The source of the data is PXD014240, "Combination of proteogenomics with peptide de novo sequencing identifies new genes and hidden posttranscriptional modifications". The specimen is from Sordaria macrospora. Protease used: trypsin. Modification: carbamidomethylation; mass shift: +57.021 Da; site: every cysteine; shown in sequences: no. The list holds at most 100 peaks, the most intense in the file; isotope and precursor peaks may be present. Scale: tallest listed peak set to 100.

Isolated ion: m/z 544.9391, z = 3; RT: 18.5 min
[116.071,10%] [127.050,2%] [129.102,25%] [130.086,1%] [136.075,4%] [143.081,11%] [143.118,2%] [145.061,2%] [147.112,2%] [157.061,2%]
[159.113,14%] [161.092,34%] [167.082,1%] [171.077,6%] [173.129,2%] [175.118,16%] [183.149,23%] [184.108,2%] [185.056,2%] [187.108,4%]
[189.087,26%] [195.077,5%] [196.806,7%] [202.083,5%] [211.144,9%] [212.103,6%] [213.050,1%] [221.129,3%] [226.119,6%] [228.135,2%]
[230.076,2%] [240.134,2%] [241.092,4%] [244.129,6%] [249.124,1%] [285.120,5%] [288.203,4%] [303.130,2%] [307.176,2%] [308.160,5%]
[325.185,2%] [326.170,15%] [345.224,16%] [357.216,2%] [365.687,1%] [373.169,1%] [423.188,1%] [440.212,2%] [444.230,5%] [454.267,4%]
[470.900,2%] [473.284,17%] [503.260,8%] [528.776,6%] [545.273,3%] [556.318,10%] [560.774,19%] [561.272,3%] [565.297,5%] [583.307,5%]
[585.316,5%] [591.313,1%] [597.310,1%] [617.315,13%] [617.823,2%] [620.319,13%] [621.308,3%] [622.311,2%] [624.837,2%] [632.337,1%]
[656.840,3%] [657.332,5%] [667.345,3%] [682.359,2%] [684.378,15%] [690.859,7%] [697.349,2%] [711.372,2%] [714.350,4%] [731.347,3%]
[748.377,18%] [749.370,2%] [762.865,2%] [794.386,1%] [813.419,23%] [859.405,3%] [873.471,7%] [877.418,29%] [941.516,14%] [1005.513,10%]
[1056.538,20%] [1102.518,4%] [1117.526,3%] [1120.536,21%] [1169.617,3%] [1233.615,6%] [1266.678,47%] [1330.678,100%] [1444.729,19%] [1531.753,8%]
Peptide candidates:
#1 TSNPLDKEQM(+15.99)QGLR (0.99)
Elemental formula: C66H113N21O25S; Precursor mass error: +1.1 ppm; Matched intensity: 78%; Cleavages seen: 13 of 13; Organism: Sordaria macrospora
Annotation: 175.118 = y1 | 288.203 = y2 | 345.224 = y3 | 473.284 = y4 | 620.319 = y5 | 748.377 = y6 | 877.418 = y7 | 1005.513 = y8 | 503.260 = y8²⁺ | 1120.536 = y9 | 560.774 = y9²⁺ | 1233.615 = y10 | 617.315 = y10²⁺ | 1330.678 = y11 | 444.230 = y11³⁺ | 1444.729 = y12 | 1531.753 = y13 | 189.087 = b2 | 303.130 = b3 | 556.318 = y5-CH4SO | 684.378 = y6-CH4SO | 731.347 = y6-NH3 | 813.419 = y7-CH4SO | 859.405 = y7-H2O | 941.516 = y8-CH4SO | 1056.538 = y9-CH4SO | 528.776 = y9-CH4SO²⁺ | 585.316 = y10-CH4SO²⁺ | 1266.678 = y11-CH4SO | 656.840 = y11-H2O²⁺ | 657.332 = y11-NH3²⁺ | 714.350 = y12-NH3²⁺ | 171.077 = b2-H2O | 285.120 = b3-H2O | 161.092 = a2 | 183.149 = int. PL-CO | 184.108 = int. NP-CO | 202.083 = int. SN | 211.144 = int. PL | 212.103 = int. NP | 244.129 = int. DK | 325.185 = int. NPL | 326.170 = int. PLD | 357.216 = int. LDK | 373.169 = int. DKE | 440.212 = int. NPLD | 454.267 = int. PLDK | 583.307 = int. PLDKE | 561.272 = y9²⁺ 13C | 617.823 = y10²⁺ 13C